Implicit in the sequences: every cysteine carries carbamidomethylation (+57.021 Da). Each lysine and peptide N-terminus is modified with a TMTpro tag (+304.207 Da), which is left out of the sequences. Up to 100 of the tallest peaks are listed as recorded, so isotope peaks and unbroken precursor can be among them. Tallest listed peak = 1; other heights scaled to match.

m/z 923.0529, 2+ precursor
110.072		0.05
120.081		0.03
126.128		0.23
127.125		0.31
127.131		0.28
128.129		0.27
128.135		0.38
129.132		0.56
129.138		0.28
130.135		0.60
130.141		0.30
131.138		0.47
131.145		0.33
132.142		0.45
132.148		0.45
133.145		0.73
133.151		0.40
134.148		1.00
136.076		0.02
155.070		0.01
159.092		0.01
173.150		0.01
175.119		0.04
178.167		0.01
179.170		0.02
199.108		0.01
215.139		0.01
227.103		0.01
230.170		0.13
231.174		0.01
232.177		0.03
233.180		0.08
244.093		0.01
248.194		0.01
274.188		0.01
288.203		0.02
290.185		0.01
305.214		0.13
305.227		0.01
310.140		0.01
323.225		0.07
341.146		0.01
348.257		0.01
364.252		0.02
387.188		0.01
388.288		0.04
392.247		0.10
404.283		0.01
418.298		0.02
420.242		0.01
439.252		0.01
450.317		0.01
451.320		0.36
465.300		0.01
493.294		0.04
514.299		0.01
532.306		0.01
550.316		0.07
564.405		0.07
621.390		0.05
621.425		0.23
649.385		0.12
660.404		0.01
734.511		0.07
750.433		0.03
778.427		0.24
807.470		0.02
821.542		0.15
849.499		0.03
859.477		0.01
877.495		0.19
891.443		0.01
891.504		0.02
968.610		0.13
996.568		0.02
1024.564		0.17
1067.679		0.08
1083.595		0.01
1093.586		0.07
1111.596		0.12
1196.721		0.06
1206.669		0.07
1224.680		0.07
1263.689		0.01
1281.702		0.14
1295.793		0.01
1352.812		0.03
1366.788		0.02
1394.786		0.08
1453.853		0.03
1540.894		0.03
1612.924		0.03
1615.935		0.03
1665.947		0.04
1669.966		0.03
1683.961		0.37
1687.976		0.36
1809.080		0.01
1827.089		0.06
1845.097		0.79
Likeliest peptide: STGVEVFSLGIK - 99%
Mods: only the fixed ones; Elemental formula: C72[13C]14H143N15[15N]4O24; Monoisotopic mass: 1844.0904 Da; Mass error: +0.4 ppm; Matched intensity: 86%; Cleavages seen: 11 of 11; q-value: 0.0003
Peak labels:
tag reporter	134.148
p	1845.097
tag reporter	133.145
tag reporter	130.135
tag reporter	129.132
tag reporter	131.138
tag reporter	132.142
tag reporter	132.148
tag reporter	133.151
tag reporter	128.135
y1	451.320
tag reporter	131.145
tag reporter	127.125
tag reporter	130.141
tag reporter	127.131
tag reporter	129.138
tag reporter	128.129
b5	778.427
y3	621.425
tag reporter	126.128
b6	877.495
b7	1024.564
y5	821.542
b10	1281.702
whole tag	305.214
y6	968.610
b8	1111.596
b4	649.385
b1	392.247
b11	1394.786
y7	1067.679
y4	734.511
b9-H2O	1206.669
y2	564.405
b8-H2O	1093.586
b3	550.316
b9	1224.680
y8	1196.721
a4	621.390
b2	493.294
y11	1453.853
a5	750.433
imm. F	120.081
a6	849.499
y10	1352.812
a7	996.568
a11	1366.788
a1	364.252
a8	1083.595
a2	465.300
internal-TGVE	387.188
b3-H2O	532.306
b10-H2O	1263.689
b6-H2O	859.477
y9	1295.793

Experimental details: The sample is from Python bivittatus. Sample conditions: material: heart ventricle tissue; mixed: pooled feeding timepoints (TMT multiplex). The peptides come from proteins digested with trypsin. Instrument for these spectra: Q Exactive HF-X. Processing: isotope clusters collapsed and converted to charge 1; other peaks left as measured.